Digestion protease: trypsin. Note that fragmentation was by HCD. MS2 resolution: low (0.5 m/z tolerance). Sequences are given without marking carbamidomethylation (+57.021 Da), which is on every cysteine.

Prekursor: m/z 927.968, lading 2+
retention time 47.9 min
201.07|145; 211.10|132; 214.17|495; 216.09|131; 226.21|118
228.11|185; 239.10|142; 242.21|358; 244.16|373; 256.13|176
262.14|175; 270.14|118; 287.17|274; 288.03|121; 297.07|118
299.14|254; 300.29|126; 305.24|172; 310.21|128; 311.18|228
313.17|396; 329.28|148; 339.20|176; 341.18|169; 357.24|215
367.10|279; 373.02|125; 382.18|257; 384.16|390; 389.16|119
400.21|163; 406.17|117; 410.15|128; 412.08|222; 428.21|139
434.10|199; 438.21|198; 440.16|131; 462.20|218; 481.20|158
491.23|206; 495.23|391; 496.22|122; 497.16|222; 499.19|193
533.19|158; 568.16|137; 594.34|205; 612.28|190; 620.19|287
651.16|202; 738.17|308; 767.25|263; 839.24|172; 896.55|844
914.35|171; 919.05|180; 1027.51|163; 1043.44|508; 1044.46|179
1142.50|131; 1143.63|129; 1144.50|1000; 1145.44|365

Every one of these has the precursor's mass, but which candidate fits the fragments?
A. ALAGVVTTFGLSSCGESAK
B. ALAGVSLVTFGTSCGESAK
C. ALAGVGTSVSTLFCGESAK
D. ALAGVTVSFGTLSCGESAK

B: ALAGVSLVTFGTSCGESAK.

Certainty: high, 99%
Fragment ions: y2-NH3 = 201.07, a3 = 228.11, b3 = 256.13, y3-H2O = 287.17, y3 = 305.24, b4 = 313.17, a5 = 384.16, b5 = 412.08, y4 = 434.10, b6-H2O = 481.20, y5 = 491.23, b6 = 499.19, b7-H2O = 594.34, b7 = 612.28, y6 = 651.16, y7 = 738.17, y8 = 839.24, y9 = 896.55, precursor-H2O^2 = 919.05, y10 = 1043.44, y10 13C = 1044.46, y11 = 1144.50, y11 13C = 1145.44